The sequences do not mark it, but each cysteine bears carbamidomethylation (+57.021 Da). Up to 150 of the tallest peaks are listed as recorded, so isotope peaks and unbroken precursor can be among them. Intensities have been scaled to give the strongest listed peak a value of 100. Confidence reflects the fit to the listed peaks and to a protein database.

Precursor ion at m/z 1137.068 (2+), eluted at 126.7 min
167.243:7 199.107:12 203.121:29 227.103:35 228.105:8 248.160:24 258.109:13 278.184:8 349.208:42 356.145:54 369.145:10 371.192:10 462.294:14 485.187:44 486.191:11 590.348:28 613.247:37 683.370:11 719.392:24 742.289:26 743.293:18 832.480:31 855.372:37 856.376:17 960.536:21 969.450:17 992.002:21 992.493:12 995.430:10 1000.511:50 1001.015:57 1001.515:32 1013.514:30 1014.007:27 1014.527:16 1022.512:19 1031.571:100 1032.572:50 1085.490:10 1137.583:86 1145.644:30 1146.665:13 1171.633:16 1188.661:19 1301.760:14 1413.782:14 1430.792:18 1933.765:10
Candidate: MVPEEEQELR[Deamidated]AQLEQLTTK
ID confidence: high
Cleavages seen: 11 of 18 | Protein's organism: Homo sapiens | Measured neutral mass: 2272.121 Da
Peak labels:
mz,ion
248.160,y2
349.208,y3
462.294,y4
590.348,y5
719.392,y6
832.480,y7
960.536,y8
1031.571,y9
1188.661,y10
1301.760,y11
1430.792,y12
1085.490,b9
1171.633,y10-NH3
1413.782,y12-NH3
1013.514,y17-NH3++
203.121,a2
199.107,internal PE-CO
227.103,internal PE
258.109,internal EQ
356.145,internal PEE
371.192,internal QEL
485.187,internal PEEE
613.247,internal PEEEQ
742.289,internal PEEEQE
228.105,internal PE M+1
486.191,internal PEEE M+1
743.293,internal PEEEQE M+1
1014.007,y17-NH3++ M+1
1032.572,y9 M+1

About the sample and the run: The sample material stems from Homo sapiens. Sample conditions: material: retinal pigment epithelium, organelle-enriched fraction; clinical group: early AMD (Minnesota Grading System stage 2). Protease: trypsin. The instrument was Orbitrap Fusion Lumos.